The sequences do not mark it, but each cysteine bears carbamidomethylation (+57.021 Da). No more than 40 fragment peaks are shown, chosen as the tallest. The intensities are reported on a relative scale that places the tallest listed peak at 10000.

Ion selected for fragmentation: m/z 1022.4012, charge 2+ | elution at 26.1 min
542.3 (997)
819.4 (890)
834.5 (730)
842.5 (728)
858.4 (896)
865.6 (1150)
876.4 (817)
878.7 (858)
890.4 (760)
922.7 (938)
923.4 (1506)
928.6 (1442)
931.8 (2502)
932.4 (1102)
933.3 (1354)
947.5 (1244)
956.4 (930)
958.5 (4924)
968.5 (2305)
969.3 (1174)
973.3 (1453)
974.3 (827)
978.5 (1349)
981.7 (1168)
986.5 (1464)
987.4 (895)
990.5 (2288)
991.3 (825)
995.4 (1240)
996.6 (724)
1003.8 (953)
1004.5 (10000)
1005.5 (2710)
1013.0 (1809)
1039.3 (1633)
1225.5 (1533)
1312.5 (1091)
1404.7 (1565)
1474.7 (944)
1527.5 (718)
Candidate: TSVNDSQSWAHNM(ox)GSEDY, 0.99
PTMs: oxidation on M13
Formula: C83H118N24O35S
Calculated mass: 2042.7912 Da
Intensity explained: 23%
Backbone bonds with an ion: 7 of 17
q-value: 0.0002
Measured neutral mass: 2042.788 Da
Residues the ladder does not order: T1-S2, V3-D5, S6-Q7, H11-M13, G14-Y18
Peaks accounted for:
m/z 819.4: b8
m/z 928.6: y16++
m/z 968.5: y8
m/z 969.3: y8 13C
m/z 1005.5: b9
m/z 1039.3: y9
m/z 1225.5: y10
m/z 1312.5: y11
m/z 1474.7: b13
m/z 1527.5: y13

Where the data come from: Note that the data were acquired on Orbitrap Fusion ETD with CID fragmentation. MS2 resolution: low (0.5 m/z tolerance). These are synthetic peptides, not a digest.